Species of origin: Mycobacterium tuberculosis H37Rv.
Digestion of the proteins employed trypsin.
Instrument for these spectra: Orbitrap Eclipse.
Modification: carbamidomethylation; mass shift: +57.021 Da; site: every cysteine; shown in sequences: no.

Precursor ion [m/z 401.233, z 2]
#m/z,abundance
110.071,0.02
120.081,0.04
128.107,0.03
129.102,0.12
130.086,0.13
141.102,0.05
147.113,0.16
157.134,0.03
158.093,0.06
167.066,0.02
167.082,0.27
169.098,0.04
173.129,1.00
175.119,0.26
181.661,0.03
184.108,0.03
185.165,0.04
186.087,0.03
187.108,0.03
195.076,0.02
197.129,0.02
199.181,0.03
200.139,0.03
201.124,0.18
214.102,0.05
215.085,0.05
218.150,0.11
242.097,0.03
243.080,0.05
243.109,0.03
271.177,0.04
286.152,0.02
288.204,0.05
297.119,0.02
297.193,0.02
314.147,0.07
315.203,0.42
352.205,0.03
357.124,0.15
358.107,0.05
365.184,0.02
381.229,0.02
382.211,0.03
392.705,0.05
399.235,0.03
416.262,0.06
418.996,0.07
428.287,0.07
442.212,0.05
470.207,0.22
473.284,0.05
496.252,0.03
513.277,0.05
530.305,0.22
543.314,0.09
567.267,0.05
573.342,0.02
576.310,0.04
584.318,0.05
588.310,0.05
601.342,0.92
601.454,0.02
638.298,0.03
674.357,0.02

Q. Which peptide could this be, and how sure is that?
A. SLANQLR [secure]

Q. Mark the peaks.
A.
| m/z | ion |
|---|---|
| 173.129 | a2 |
| 601.342 | y5 |
| 175.119 | y1 |
| 530.305 | y4 |
| 201.124 | b2 |
| 314.147 | int ANQ |
| 158.093 | y1-NH3 |
| 416.262 | y3 |
| 584.318 | y5-NH3 |
| 288.204 | y2 |
| 513.277 | y4-NH3 |
| 271.177 | y2-NH3 |
| 399.235 | y3-NH3 |
| 496.252 | b5-H2O |
| 186.087 | int AN |
| 243.109 | int NQ |
Further peaks fit a co-eluting peptide: QMDLPAK (2+, m/z 401.71): y1 147.113, y2 218.150, y3 315.203, y4 428.287, y5 543.314, y6 674.357